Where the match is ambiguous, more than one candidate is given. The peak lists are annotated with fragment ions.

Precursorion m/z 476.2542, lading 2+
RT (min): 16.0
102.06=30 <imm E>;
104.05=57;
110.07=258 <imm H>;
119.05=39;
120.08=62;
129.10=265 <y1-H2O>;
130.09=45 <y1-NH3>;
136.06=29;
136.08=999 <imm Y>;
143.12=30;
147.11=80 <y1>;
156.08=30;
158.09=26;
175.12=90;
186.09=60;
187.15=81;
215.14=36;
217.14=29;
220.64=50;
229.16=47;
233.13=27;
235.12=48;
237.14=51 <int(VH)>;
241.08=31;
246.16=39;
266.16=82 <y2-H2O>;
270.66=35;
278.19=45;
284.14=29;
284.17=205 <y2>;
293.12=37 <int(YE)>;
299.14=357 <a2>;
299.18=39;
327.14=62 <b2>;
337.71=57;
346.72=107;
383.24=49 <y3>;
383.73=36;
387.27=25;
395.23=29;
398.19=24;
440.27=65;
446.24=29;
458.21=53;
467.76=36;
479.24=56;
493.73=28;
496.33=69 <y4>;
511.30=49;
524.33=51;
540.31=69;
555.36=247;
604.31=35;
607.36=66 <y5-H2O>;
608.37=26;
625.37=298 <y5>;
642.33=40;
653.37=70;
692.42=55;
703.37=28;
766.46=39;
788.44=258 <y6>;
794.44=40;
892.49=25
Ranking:
* YYELVHK	99%
Molecular formula: C46H66N10O12 | Calculated mass: 950.4862 Da | Mass error: +8.1 ppm | Intensity explained: 58% | Bond coverage: 6 of 6 | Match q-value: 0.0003 | Source protein: Glycoside hydrolase family 42 N-terminal domain-containing protein (C3Y92_14535, A0A4P6HNX7) | Protein positions: 251-257 | Measured neutral mass: 950.494 Da | Order taken from the database: none
Probably mixed in: ANLEHVLR (2+, m/z 476.27): y1 (175.12), b2 (186.09), y3 (387.27), y4 (524.33), y5 (653.37), y6 (766.46)

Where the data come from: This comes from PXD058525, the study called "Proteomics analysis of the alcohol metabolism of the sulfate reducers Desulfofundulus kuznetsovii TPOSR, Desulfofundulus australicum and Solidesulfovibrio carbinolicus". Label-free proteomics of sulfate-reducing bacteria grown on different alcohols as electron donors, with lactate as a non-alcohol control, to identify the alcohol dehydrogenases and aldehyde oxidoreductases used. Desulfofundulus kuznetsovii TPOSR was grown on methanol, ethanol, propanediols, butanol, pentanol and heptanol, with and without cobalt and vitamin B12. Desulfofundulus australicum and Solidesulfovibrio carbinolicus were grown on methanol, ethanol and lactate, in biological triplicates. Sample details: material: cells; genotype: wild type; treatment: electron donor: methanol; dose: 20 mM; medium: sulfate basal medium with cobalt and vitamin B12; time: mid-exponential phase. The digesting enzyme was trypsin. For these measurements the instrument was Orbitrap Exploris 480 and fragmentation was done by HCD.